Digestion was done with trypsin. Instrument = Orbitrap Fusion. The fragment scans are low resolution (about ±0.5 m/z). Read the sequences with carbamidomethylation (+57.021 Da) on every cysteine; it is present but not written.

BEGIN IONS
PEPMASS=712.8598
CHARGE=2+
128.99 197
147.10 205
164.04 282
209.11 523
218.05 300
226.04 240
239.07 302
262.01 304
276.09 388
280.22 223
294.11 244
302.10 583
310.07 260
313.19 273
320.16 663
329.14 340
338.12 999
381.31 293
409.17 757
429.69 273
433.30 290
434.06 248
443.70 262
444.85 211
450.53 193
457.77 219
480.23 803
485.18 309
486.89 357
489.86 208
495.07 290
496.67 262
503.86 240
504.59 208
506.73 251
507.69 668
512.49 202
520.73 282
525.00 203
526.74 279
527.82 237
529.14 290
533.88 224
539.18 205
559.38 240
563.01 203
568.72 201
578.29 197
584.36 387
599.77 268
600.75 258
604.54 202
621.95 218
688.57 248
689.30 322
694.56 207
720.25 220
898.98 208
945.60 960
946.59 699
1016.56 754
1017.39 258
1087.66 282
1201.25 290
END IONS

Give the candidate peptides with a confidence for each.
VTHAAPQSEASQAK [almost certain, 99%]

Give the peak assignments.
338.12 = b3; 945.60 = y9; 480.23 = b5; 409.17 = b4; 1016.56 = y10; 946.59 = y9 isotope; 320.16 = b3-H2O; 218.05 = y2; 381.31 = a4; 433.30 = y4; 1087.66 = y11; 310.07 = a3; 1017.39 = y10 isotope; 559.38 = b6-H2O; 720.25 = y7; 147.10 = y1; 128.99 = y1-H2O

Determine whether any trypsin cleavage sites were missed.
Missed sites: 0.